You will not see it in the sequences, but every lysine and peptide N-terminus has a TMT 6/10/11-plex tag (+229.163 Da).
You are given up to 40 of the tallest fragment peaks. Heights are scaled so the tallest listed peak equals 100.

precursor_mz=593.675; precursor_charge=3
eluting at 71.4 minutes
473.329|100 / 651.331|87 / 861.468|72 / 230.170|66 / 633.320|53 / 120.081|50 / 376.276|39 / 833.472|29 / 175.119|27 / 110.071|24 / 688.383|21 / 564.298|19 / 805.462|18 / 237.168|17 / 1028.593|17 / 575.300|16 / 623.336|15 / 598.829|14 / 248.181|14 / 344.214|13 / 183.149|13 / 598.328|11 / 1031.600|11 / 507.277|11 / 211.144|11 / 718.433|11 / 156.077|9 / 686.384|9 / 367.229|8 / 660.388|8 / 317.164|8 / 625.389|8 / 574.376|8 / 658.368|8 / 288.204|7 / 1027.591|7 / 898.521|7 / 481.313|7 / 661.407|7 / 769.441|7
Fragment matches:
183.149 int PL-CO
211.144 int PL
230.170 cleaved tag
237.168 y2++
344.214 b1
376.276 y1
473.329 y2
507.277 b2
564.298 b3
574.376 y3
623.336 a4
633.320 b4-H2O
651.331 b4
661.407 y4
718.433 y5
805.462 y6
833.472 a6
861.468 b6
Interpretation: NYGSPLISGSTPK 99%
PTMs: only the fixed ones
Elemental formula: C74[13C]8H133N17[15N]2O24
Share of listed intensity explained: 66%
Bond coverage: 11 of 12
From protein: Mediator of RNA polymerase II transcription subunit 1 (MED1, Q15648)

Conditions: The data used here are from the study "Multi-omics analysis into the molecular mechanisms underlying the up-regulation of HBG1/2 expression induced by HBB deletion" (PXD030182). The sample was sourced from Homo sapiens. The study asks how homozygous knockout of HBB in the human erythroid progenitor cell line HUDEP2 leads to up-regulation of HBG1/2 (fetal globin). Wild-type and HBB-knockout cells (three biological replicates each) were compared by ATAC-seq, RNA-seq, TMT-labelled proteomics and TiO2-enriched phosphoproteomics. Cleavage enzyme: trypsin. Spectra from LTQ Orbitrap, fragmentation method HCD.